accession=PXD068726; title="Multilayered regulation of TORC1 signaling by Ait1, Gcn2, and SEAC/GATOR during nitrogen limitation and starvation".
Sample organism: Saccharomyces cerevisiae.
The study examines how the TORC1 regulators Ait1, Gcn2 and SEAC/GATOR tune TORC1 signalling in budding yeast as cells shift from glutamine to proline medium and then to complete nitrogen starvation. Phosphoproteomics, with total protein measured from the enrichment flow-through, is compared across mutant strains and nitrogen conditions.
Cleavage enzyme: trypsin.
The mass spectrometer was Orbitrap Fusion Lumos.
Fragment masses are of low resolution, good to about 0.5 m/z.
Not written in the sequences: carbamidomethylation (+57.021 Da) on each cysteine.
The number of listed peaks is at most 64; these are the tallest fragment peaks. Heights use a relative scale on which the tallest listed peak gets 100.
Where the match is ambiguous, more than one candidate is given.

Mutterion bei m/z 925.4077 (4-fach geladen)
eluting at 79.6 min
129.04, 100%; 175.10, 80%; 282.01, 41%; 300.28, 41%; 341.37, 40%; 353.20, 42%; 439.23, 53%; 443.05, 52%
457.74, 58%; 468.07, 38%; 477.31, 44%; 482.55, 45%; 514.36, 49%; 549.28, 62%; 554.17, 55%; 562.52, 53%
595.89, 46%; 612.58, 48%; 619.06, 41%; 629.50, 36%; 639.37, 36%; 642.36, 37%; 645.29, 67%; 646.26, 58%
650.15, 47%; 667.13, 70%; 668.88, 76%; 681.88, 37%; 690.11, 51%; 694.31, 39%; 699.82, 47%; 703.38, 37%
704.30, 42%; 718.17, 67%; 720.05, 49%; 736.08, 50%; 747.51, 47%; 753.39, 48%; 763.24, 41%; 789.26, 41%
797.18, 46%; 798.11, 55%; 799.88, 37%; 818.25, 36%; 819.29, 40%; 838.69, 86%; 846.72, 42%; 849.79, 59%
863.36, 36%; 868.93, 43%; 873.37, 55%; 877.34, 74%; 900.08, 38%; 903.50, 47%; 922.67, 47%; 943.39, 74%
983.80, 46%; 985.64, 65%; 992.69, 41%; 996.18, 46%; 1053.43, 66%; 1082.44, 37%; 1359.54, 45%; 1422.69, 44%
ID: no confident match
Precursor neutral mass: 3697.602 Da